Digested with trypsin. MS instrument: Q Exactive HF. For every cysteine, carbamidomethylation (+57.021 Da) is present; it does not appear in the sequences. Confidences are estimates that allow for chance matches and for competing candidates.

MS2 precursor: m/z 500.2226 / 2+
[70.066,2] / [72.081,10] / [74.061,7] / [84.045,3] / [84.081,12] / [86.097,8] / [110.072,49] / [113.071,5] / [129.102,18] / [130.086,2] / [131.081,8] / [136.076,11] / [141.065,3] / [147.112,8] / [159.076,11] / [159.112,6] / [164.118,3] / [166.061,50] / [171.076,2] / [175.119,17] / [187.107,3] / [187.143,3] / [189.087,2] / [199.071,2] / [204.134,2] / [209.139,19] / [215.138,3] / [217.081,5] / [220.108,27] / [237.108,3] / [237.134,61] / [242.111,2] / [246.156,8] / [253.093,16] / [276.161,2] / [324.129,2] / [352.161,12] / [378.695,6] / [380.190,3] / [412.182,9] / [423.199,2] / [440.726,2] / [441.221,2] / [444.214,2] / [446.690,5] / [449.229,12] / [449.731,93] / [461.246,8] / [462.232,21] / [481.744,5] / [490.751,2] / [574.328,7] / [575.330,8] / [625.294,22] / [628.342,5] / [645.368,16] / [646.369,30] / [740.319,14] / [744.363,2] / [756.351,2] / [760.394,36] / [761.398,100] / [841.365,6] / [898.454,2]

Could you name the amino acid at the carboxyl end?
The residue is arginine (R).

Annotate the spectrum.
175.119 [y1 +R]; 246.156 [y2 +A]; 462.232 [y4 +SE]; 625.294 [y5 +Y]; 740.319 [y6 +D]; 841.365 [y7 +T]; 159.076 [b2 +AS]; 412.182 [y7-H2O++]; 141.065 [b2-H2O]; 242.111 [b3-H2O]; 131.081 [a2]; 74.061 [imm T]; 84.045 [imm E-H2O]; 136.076 [imm Y]

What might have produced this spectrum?
ASTDYSEAR
Confidence: 99%
Likely co-fragmented peptide: VHDALNATR, 2+, precursor 498.76. Ions: 237.134 [b2]; 352.161 [b3]; 423.199 [b4]; 461.246 [y4]; 574.328 [y5]; 645.368 [y6]; 760.394 [y7]